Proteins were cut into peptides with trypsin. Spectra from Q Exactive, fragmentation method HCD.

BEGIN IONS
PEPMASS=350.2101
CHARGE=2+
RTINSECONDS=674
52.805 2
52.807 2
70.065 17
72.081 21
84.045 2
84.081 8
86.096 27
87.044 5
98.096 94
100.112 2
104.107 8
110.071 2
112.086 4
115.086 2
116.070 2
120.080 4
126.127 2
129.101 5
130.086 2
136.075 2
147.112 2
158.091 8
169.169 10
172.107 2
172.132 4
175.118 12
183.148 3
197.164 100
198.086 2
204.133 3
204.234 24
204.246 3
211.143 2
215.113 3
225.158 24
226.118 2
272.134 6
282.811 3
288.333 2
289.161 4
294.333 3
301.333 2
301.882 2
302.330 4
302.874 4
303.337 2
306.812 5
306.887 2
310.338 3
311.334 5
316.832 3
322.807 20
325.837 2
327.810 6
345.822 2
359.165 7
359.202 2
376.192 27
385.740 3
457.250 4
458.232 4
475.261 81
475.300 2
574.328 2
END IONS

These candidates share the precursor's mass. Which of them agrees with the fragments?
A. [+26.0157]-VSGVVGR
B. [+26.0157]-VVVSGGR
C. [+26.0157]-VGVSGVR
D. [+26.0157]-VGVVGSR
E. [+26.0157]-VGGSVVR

Choose B, [+26.0157]-VVVSGGR. Match counts for b and y ions: 2 for A, 6 for B, 2 for C, 2 for D and 2 for E.

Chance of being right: 0.85
Explained peaks: 175.118 y(1); 289.161 y(3); 376.192 y(4); 475.261 y(5); 574.328 y(6); 225.158 b(2); 158.091 y(1)-NH3; 215.113 y(2)-NH3; 272.134 y(3)-NH3; 359.165 y(4)-NH3; 457.250 y(5)-H2O; 458.232 y(5)-NH3; 98.096 a(1); 197.164 a(2); 72.081 immonium V; 112.086 immonium R-NH3